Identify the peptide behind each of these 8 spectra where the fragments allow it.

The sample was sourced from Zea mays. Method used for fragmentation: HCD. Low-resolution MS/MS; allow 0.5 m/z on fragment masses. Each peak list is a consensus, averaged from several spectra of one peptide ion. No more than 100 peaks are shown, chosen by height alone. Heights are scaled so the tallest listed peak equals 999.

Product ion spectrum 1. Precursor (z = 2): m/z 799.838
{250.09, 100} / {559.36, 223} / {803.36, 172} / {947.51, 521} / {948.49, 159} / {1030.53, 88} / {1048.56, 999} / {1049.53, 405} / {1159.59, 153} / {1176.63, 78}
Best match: ASS[Phospho]PQTGSDEAGGNLK, tentative / AS[Phospho]SPQTGSDEAGGNLK, speculative
Too few site-determining ions to place the modification firmly.
Explained peaks (best match): y11 (1048.56) | y10 (947.51) | y11 isotope (1049.53) | y6 (559.36) | y8 (803.36) | y10 isotope (948.49) | y12-NH3 (1159.59) | y11-H2O (1030.53) | y12 (1176.63)

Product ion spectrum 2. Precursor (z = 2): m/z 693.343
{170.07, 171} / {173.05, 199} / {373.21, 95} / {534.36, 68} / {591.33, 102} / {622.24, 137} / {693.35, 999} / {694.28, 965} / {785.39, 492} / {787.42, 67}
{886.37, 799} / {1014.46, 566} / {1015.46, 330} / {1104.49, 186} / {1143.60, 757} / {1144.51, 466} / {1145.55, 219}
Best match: EIEGATSSSYTLK, good
Order taken from the database: E1-I2, G4-A5, S7-K13
Explained peaks: y8 (886.37) | y11 (1143.60) | y10 (1014.46) | y7 (785.39) | y11 isotope (1144.51) | y10 isotope (1015.46)

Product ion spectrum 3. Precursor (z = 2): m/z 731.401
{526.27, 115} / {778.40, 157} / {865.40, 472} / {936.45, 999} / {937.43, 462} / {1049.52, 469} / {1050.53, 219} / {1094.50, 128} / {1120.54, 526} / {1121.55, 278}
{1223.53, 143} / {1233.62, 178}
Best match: EVIAIASNALDAFK, good
Order taken from the database: E1-V2, N8-K14
Explained peaks: y9 (936.45) | y11 (1120.54) | y8 (865.40) | y10 (1049.52) | y9 isotope (937.43) | y11 isotope (1121.55) | y10 isotope (1050.53) | y12 (1233.62) | y7 (778.40) | b5 (526.27)

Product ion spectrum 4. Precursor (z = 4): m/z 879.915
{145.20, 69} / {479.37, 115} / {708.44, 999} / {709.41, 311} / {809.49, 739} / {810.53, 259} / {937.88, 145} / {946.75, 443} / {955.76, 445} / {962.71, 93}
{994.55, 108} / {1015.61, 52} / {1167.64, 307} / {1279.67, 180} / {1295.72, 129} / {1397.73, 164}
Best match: ATANGVPNGTGHTHSYSGTVPSQQSSALTPDGTYR, tentative
Explained peaks: y6 (708.44) | y7 (809.49) | b20++ (955.76) | b20-H2O++ (946.75) | y6 isotope (709.41) | y11 (1167.64) | y7 isotope (810.53) | y12 (1295.72) | y4-NH3 (479.37) | a2 (145.20)

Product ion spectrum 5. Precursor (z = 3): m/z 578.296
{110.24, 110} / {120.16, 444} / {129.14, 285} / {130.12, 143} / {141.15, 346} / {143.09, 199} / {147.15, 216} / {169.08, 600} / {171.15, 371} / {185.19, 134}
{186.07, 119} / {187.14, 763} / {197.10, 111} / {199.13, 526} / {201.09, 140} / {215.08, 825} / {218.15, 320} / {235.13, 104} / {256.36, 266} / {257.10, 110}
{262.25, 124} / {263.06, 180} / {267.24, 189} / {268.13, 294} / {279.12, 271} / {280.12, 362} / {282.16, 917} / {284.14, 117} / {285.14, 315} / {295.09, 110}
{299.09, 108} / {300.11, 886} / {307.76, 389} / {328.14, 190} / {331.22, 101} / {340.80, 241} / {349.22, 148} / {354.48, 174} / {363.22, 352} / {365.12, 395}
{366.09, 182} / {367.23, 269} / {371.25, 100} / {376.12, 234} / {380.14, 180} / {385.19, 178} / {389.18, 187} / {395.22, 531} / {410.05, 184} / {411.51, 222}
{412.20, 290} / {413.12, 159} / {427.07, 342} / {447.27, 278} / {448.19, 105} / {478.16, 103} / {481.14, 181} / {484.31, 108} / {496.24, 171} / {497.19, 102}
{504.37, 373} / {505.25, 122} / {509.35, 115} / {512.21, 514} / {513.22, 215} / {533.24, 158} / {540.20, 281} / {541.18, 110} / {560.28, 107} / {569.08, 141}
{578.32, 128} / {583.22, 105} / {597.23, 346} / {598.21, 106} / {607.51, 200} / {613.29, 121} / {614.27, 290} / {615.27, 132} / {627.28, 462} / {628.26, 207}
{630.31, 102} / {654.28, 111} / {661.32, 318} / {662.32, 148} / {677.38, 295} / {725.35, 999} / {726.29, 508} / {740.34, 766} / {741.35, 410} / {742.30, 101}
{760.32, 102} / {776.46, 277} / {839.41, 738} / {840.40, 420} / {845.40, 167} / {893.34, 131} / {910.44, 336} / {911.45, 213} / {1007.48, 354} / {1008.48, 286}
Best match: AAHM[Oxidation]LGQ[Deamidated]PAVLDFFAK, firm
Order taken from the database: none
Explained peaks: y6 (740.34) | y7 (839.41) | y4 (512.21) | y5 (627.28) | F immonium (120.16) | y7 isotope (840.40) | y6 isotope (741.35) | y3 (365.12) | y9++ (504.37) | b3 (280.12) | y9 (1007.48) | b6 or y11++ (597.23) | b4 (427.07) | y8 (910.44) | y2 (218.15) | b8++ (412.20) | y9 isotope (1008.48) | b5 (540.20) | y1 (147.15) | y4 isotope (513.22) | y8 isotope (911.45) | y5 isotope (628.26) | b2 (143.09) | y2-NH3 (201.09) | y12++ (654.28) | b5 isotope (541.18) | b6++ (299.09)

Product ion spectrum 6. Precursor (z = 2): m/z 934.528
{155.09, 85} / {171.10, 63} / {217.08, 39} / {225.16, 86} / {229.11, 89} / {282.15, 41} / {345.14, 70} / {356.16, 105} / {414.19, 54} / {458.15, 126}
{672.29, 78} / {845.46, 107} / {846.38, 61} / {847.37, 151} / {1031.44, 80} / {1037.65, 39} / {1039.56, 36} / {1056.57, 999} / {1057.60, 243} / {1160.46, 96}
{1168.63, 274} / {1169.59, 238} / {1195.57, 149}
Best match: EIESQLLPIATASLNIR, tentative
Explained peaks: y11 (1168.63) | y11 isotope (1169.59) | b11 (1195.57) | y8 (845.46) | b2-H2O (225.16) | a6 (672.29) | y8 isotope (846.38) | y8-H2O++ (414.19) | y10-H2O (1037.65)

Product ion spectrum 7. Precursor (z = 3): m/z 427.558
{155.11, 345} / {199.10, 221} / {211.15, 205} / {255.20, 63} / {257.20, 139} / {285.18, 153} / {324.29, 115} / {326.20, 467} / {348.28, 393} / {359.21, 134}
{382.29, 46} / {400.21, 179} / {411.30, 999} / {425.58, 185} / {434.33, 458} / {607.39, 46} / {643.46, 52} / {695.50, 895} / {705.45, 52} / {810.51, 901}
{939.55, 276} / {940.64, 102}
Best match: EVLEDVGQVHR, good
Order taken from the database: E1-L3, V6-Q8, V9-R11
Explained peaks: y3 (411.30) | y7 (810.51) | y6 (695.50) | y6++ (348.28) | y8 (939.55) | b2-H2O (211.15) | b3-H2O (324.29) | y8 isotope (940.64)

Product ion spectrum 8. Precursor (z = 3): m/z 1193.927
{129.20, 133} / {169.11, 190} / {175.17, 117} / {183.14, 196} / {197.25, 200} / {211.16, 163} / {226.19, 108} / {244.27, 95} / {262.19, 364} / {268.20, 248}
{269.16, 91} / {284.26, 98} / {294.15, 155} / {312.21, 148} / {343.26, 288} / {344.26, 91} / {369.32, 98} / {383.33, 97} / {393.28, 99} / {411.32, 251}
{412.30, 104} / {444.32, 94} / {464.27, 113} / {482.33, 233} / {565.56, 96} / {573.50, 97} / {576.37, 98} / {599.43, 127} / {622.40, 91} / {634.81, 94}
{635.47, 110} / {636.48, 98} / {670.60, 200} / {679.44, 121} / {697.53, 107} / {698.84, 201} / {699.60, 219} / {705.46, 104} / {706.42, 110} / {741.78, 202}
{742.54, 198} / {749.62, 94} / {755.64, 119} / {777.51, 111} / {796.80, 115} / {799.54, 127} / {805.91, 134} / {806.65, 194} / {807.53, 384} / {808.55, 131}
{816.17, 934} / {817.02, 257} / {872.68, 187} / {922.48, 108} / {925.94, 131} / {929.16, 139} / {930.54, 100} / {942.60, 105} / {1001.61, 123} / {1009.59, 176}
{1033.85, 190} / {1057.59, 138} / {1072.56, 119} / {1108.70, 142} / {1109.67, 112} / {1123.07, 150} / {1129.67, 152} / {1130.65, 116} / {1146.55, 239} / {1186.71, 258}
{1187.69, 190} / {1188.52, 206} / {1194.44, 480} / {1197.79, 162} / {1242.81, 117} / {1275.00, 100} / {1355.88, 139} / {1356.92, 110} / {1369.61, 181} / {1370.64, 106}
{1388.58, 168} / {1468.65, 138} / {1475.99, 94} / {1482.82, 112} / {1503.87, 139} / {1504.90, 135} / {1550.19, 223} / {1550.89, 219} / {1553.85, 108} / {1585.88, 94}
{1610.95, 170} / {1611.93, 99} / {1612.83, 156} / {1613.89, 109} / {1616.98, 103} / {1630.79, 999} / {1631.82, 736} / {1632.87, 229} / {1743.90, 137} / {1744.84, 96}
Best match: [Acetyl]-ATPVAPLLHDEPQAAGILLPGTTQHSDQTNSDSR, firm
Order taken from the database: A1-P3, P6-H9, D10-E11, P12-Q13, P20-Q24, T29-N30, S31-D32
Explained peaks: y15 (1630.79) | y15++ (816.17) | y15 isotope (1631.82) | y7 (807.53) | y2 (262.19) | b11 (1186.71) | b4 (411.32) | y10 (1146.55) | b5 (482.33) | b11 isotope (1187.69) | y16++ (872.68) | y9 (1009.59) | b16 (1610.95) | y23++ (1197.79) | b3 (312.21) | y17++ (929.16) | b10 or y30+++ (1057.59) | y16 (1743.90) | y7 isotope (808.55) | y6 (679.44) | y1 (175.17) | y4 (464.27) | b14 (1482.82) | b15++ or a8 (777.51) | b13++ (706.42) | b15 (1553.85) | y8 (922.48) | b9 (942.60) | b4-H2O (393.28) | b16 isotope (1611.93) | a3 (284.26) | a4 (383.33) | y16 isotope (1744.84)